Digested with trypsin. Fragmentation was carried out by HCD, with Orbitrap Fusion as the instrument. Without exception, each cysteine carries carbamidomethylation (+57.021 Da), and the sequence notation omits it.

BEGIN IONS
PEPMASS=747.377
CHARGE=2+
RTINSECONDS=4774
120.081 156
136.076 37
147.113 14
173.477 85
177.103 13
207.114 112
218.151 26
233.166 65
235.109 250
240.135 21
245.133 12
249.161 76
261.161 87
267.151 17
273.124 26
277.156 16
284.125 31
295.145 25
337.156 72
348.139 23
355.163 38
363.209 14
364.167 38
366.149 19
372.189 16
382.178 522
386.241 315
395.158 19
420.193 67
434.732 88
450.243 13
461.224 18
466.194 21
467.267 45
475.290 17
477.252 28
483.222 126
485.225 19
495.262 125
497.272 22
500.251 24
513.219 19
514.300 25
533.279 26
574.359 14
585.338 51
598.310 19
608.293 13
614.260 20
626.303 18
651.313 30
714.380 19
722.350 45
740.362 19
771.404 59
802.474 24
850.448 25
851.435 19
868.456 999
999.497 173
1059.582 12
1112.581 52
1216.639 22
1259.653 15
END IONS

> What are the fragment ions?
mz,ion
147.113,y1
218.151,y2
386.241,y4
514.300,y5
585.338,y6
714.380,y7
771.404,y8
868.456,y9
434.732,y9^2
999.497,y10
500.251,y10^2
1112.581,y11
1259.653,y12
235.109,b2
382.178,b3
495.262,b4
626.303,b5
497.272,y5-NH3
850.448,y9-H2O
851.435,y9-NH3
364.167,b3-H2O
477.252,b4-H2O
608.293,b5-H2O
207.114,a2
467.267,a4
598.310,a5
233.166,int(FL-CO)
240.135,int(PAA)
245.133,int(LM)
261.161,int(FL)
267.151,int(FF-CO)
284.125,int(PGE)
295.145,int(FF)
355.163,int(PGEA)
483.222,int(PGEAQ)
120.081,F immonium

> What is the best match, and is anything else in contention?
#1 SFFLMPGEAQPAAK 99%